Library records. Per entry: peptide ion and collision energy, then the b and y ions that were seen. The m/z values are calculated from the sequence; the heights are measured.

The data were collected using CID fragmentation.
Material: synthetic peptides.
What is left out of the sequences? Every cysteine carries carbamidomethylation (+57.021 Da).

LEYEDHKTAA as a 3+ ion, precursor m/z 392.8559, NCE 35
161.092, 1 [y2+]
243.134, 16 [b2+]
262.140, 1 [y3+]
264.150, 4 [y5++]
321.664, 6 [y6++]
386.185, 9 [y7++]
406.197, 1 [b3+]
467.717, 100 [y8++]
508.738, 4 [b8++]
527.294, 1 [y5+]
532.238, 27 [y9++]
535.240, 1 [b4+]
544.256, 3 [b9++]
642.321, 1 [y6+]
650.267, 1 [b5+]
787.326, 1 [b6+]

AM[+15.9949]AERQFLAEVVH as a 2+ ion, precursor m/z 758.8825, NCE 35
255.145, 13 [y2+]
354.214, 8 [y3+]
419.159, 1 [b4+]
425.697, 2 [b7++]
482.239, 3 [b8++]
483.256, 4 [y4+]
517.758, 13 [b9++]
549.806, 10 [y9++]
554.293, 9 [y5+]
575.261, 8 [b5+]
582.279, 57 [b10++]
614.328, 3 [y10++]
631.814, 23 [b11++]
649.846, 1 [y11++]
667.377, 6 [y6+]
681.348, 10 [b12++]
703.319, 1 [b6+]
814.446, 1 [y7+]
850.388, 4 [b7+]
942.504, 2 [y8+]
963.472, 16 [b8+]
1034.509, 10 [b9+]
1098.605, 2 [y9+]
1163.551, 23 [b10+]
1262.620, 40 [b11+]
1298.685, 13 [y11+]
1361.688, 100 [b12+]

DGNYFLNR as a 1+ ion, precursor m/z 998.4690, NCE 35
287.099, 1 [b3+]
289.162, 1 [y2+]
402.246, 1 [y3+]
450.162, 1 [b4+]
549.314, 1 [y4+]
597.230, 1 [b5+]
710.314, 1 [b6+]
712.378, 2 [y5+]
824.357, 1 [b7+]
826.421, 1 [y6+]
883.442, 100 [y7+]

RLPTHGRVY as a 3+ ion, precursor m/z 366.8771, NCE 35
182.081, 5 [y1+]
184.126, 1 [b3++]
219.129, 1 [y3++]
234.650, 5 [b4++]
270.192, 22 [b2+]
281.150, 13 [y2+]
303.180, 22 [b5++]
316.169, 86 [y5++]
367.245, 1 [b3+]
409.741, 10 [b7++]
415.219, 7 [y7++]
437.251, 5 [y3+]
459.275, 10 [b8++]
468.293, 64 [b4+]
471.761, 2 [y8++]
494.272, 100 [y4+]
605.352, 1 [b5+]
631.331, 17 [y5+]
732.379, 1 [y6+]
829.432, 2 [y7+]

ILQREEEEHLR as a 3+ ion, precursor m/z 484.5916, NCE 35
175.119, 2 [y1+]
213.135, 2 [y3++]
227.175, 7 [b2+]
256.171, 1 [b4++]
277.656, 2 [y4++]
288.203, 5 [y2+]
320.692, 1 [b5++]
342.177, 1 [y5++]
355.234, 1 [b3+]
385.214, 1 [b6++]
406.698, 2 [y6++]
425.262, 8 [y3+]
449.735, 1 [b7++]
471.220, 1 [y7++]
511.335, 1 [b4+]
514.256, 1 [b8++]
549.270, 8 [y8++]
554.305, 7 [y4+]
582.786, 5 [b9++]
613.300, 100 [y9++]
639.328, 2 [b10++]
640.378, 4 [b5+]
669.842, 54 [y10++]
683.347, 4 [y5+]
769.420, 4 [b6+]
812.390, 1 [y6+]
898.463, 4 [b7+]
941.432, 1 [y7+]
1027.505, 2 [b8+]
1164.564, 1 [b9+]

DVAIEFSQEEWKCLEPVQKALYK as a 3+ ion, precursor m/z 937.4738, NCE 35
286.140, 6 [b3+]
310.176, 2 [y2+]
375.729, 1 [y6++]
399.224, 3 [b4+]
423.260, 1 [y3+]
425.263, 1 [y7++]
473.790, 6 [y8++]
494.297, 2 [y4+]
528.266, 3 [b5+]
594.853, 1 [y10++]
622.392, 2 [y5+]
674.868, 2 [y11++]
675.335, 5 [b6+]
738.916, 6 [y12++]
750.451, 4 [y6+]
762.367, 5 [b7+]
811.861, 1 [b13++]
831.955, 8 [y13++]
849.519, 1 [y7+]
868.403, 3 [b14++]
890.425, 1 [b8+]
896.477, 7 [y14++]
946.572, 23 [y8+]
960.998, 7 [y15++]
981.451, 1 [b16++]
1019.468, 2 [b9+]
1025.027, 9 [y16++]
1030.985, 1 [b17++]
1068.543, 37 [y17++]
1075.615, 9 [y9+]
1142.078, 61 [y18++]
1148.511, 3 [b10+]
1159.062, 1 [b19++]
1188.699, 4 [y10+]
1194.581, 2 [b20++]
1206.599, 100 [y19++]
1251.123, 4 [b21++]
1263.141, 29 [y20++]
1298.659, 29 [y21++]
1332.654, 2 [b22++]
1334.590, 5 [b11+]
1348.729, 3 [y11+]
1462.685, 1 [b12+]
1476.824, 1 [y12+]
1622.716, 1 [b13+]
1662.904, 1 [y13+]
1735.800, 1 [b14+]
1791.946, 1 [y14+]
1864.842, 3 [b15+]
1920.989, 1 [y15+]

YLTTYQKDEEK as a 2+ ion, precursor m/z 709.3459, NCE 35
276.155, 20 [y2+]
277.155, 20 [b2+]
324.664, 1 [y5++]
378.202, 9 [b3+]
405.198, 15 [y3+]
470.225, 11 [y7++]
479.250, 2 [b4+]
507.251, 1 [b8++]
520.225, 30 [y4+]
520.748, 30 [y8++]
571.272, 94 [y9++]
571.772, 76 [b9++]
627.814, 36 [y10++]
636.293, 3 [b10++]
642.313, 3 [b5+]
648.320, 25 [y5+]
770.372, 5 [b6+]
776.378, 33 [y6+]
898.467, 4 [b7+]
939.442, 58 [y7+]
1013.494, 34 [b8+]
1040.490, 51 [y8+]
1141.537, 86 [y9+]
1142.536, 100 [b9+]
1254.621, 5 [y10+]
1271.579, 24 [b10+]

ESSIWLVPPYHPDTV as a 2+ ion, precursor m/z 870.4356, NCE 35
304.114, 1 [b3+]
417.198, 2 [b4+]
431.214, 1 [y4+]
463.224, 1 [y8++]
568.273, 1 [y5+]
569.301, 2 [y10++]
603.277, 3 [b5+]
655.332, 1 [b11++]
662.340, 1 [y11++]
703.859, 4 [b12++]
716.361, 11 [b6+]
731.336, 1 [y6+]
761.372, 2 [b13++]
762.398, 2 [y13++]
811.896, 16 [b14++]
815.430, 77 [b7+]
828.389, 3 [y7+]
912.483, 2 [b8+]
925.441, 100 [y8+]
1009.535, 1 [b9+]
1024.510, 11 [y9+]
1137.594, 5 [y10+]
1172.599, 3 [b10+]
1309.658, 3 [b11+]
1323.673, 4 [y11+]
1406.710, 1 [b12+]
1436.757, 1 [y12+]
1523.789, 1 [y13+]
1622.785, 1 [b14+]

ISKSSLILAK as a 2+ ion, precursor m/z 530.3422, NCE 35
201.123, 6 [b2+]
218.150, 8 [y2+]
252.145, 1 [b5++]
279.205, 1 [y5++]
322.721, 1 [y6++]
329.218, 7 [b3+]
331.234, 13 [y3+]
365.229, 1 [b7++]
416.250, 8 [b4+]
421.771, 16 [b8++]
430.284, 90 [y8++]
444.318, 6 [y4+]
457.289, 1 [b9++]
473.800, 83 [y9++]
503.282, 3 [b5+]
557.402, 6 [y5+]
616.366, 5 [b6+]
644.434, 24 [y6+]
729.451, 10 [b7+]
731.466, 100 [y7+]
842.535, 13 [b8+]
859.561, 30 [y8+]
913.572, 14 [b9+]
946.593, 14 [y9+]

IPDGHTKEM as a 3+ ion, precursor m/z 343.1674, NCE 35
150.058, 1 [y1+]
204.102, 1 [y3++]
211.144, 1 [b2+]
254.625, 1 [y4++]
260.629, 1 [b5++]
279.101, 1 [y2+]
311.153, 1 [b6++]
326.171, 2 [b3+]
351.666, 1 [y6++]
375.201, 1 [b7++]
383.193, 1 [b4+]
407.196, 1 [y3+]
409.179, 5 [y7++]
439.722, 1 [b8++]
457.705, 100 [y8++]
508.244, 1 [y4+]
520.251, 1 [b5+]
621.299, 1 [b6+]
645.302, 1 [y5+]
702.324, 1 [y6+]
749.394, 1 [b7+]

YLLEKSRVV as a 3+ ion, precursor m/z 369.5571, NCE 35
118.086, 1 [y1+]
187.132, 1 [y3++]
217.155, 1 [y2+]
230.648, 1 [y4++]
277.155, 11 [b2+]
294.695, 3 [y5++]
324.192, 1 [b5++]
359.216, 2 [y6++]
373.256, 1 [y3+]
390.239, 1 [b3+]
415.758, 100 [y7++]
445.758, 1 [b7++]
460.288, 4 [y4+]
472.300, 31 [y8++]
495.293, 5 [b8++]
519.281, 1 [b4+]
588.383, 2 [y5+]
647.376, 1 [b5+]
717.425, 1 [y6+]
830.509, 1 [y7+]

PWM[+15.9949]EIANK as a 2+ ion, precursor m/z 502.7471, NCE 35
147.113, 2 [y1+]
223.142, 1 [y4++]
261.156, 12 [y2+]
284.139, 51 [b2+]
332.193, 18 [y3+]
361.181, 1 [y6++]
431.175, 19 [b3+]
445.277, 23 [y4+]
454.221, 24 [y7++]
560.217, 22 [b4+]
574.320, 26 [y5+]
673.301, 21 [b5+]
721.355, 100 [y6+]
744.339, 19 [b6+]
858.381, 10 [b7+]
907.434, 32 [y7+]